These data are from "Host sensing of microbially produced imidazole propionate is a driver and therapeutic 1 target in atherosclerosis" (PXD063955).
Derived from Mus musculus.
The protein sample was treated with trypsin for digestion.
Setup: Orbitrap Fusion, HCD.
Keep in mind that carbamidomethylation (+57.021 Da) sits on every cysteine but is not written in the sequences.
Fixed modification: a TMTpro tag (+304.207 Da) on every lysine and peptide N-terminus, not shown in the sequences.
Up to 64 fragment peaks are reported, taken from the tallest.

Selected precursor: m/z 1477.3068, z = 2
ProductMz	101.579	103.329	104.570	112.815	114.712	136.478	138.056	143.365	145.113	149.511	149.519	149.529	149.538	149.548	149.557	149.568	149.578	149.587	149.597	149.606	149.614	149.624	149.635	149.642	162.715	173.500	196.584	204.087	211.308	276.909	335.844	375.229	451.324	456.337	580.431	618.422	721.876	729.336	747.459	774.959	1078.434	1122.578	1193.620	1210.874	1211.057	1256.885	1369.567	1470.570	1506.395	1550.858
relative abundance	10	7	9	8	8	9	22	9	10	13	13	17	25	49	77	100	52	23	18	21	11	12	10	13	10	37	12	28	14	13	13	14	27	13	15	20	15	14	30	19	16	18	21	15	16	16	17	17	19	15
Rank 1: SLIEQCSAPLPPSIFMELANK
Conf.: probable, 90%
PTMs: only the fixed ones | Calculated monoisotopic mass: 2952.5950 Da | Mass error: +1.4 ppm | Explained intensity: 13% | Cleavages seen: 6 of 20 | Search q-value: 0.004 | Protein: Farnesyl pyrophosphate synthase (Fdps, Q920E5) | Protein positions: 327-347 | Neutral mass: 2952.599 Da
Fragment matches: 451.324 -> y1 | 618.422 -> b3 | 747.459 -> b4 | 1122.578 -> b7 | 1193.620 -> b8 | 1550.858 -> y11